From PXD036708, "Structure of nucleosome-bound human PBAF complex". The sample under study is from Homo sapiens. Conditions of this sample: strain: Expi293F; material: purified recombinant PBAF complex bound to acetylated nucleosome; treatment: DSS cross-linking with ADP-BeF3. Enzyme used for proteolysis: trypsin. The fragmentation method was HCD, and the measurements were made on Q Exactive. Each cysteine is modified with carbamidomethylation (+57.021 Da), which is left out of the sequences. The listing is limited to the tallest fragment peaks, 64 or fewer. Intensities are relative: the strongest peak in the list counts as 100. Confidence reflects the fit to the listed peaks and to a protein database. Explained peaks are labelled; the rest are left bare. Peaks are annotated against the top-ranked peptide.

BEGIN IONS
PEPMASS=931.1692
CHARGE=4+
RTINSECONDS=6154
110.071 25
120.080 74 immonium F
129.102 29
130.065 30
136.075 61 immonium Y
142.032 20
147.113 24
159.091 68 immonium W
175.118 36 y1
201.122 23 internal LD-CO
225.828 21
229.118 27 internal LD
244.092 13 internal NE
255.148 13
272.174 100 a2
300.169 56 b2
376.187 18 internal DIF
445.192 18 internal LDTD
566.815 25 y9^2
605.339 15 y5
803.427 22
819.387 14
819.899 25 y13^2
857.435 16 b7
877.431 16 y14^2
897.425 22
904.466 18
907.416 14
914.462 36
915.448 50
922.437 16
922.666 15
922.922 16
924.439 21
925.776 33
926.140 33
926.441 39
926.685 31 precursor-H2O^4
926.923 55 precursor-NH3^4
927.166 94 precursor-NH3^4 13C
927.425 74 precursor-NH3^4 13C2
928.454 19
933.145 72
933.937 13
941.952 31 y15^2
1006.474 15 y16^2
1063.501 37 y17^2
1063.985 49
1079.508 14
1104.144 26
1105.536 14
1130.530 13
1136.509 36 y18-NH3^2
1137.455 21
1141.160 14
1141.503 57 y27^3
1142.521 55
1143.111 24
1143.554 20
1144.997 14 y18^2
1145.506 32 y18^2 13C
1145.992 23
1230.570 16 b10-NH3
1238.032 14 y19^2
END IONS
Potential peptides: {"WILDTDIFNEWM[Dioxidation]NEEDYEVDENRKPVSFR": 0.20, "WILDTDIFNEW[Dioxidation]MNEEDYEVDENRKPVSFR": 0.15}
Too few site-determining ions to place the modification firmly.